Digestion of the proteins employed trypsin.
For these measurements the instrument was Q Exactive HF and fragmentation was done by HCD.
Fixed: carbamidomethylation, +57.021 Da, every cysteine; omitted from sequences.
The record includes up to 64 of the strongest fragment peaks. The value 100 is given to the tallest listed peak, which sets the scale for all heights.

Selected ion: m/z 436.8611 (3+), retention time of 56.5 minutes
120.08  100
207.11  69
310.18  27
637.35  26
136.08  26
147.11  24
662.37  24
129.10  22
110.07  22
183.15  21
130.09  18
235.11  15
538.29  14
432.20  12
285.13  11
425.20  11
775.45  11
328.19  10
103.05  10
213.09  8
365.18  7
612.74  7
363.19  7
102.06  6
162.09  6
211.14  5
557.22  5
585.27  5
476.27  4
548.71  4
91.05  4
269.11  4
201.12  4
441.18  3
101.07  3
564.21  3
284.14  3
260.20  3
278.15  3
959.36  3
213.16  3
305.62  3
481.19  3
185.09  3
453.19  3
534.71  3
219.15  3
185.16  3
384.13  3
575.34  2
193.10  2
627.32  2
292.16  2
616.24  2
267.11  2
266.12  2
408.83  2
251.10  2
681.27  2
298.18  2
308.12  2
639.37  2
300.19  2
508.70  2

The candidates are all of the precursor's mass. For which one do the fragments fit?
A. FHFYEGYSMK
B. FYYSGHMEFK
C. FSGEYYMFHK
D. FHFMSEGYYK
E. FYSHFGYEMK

A: FHFYEGYSMK.

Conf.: firm, 99%
Peaks accounted for:
102.06	immonium E
110.07	immonium H
120.08	immonium F
129.10	y1-H2O
130.09	y1-NH3
136.08	immonium Y
147.11	y1
278.15	y2
285.13	b2
308.12	GYS internal
365.18	y3
432.20	b3
585.27	y5